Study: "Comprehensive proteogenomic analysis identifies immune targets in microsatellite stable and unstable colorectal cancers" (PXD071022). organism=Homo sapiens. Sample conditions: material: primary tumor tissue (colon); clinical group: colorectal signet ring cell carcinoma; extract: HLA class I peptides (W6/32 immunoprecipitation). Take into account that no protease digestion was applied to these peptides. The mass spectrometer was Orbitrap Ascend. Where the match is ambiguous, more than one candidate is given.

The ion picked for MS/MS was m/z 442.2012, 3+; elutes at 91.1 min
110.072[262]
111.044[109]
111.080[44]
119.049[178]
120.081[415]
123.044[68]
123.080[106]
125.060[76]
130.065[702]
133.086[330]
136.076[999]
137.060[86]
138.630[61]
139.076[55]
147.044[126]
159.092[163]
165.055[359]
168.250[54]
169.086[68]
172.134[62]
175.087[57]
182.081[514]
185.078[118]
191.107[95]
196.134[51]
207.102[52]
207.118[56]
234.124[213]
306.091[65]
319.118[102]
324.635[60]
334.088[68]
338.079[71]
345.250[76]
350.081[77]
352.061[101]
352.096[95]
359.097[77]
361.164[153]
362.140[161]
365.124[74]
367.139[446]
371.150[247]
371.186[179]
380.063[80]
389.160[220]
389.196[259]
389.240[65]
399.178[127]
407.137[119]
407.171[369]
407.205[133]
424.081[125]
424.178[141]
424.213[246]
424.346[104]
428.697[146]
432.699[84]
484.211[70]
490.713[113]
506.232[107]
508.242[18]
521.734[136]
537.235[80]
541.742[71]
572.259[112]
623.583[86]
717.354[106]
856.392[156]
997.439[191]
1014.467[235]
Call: NFHWRDWTY - almost certain, 98%
Modifications: none; Formula: C64H77N17O15; Precursor error: +2.5 ppm; Backbone bonds with an ion: 5 of 8; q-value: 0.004; Residues the ladder does not order: N1-H3, W4-R5
Ions assigned: 182.081 is y1 | 399.178 is b3 | 371.186 is b5(2+) | 856.392 is b6 | 428.697 is b6(2+) | 521.734 is b7(2+) | 572.259 is b8(2+) | 234.124 is a2 | 110.072 is Imm-H | 120.081 is Imm-F | 136.076 is Imm-Y | 159.092 is Imm-W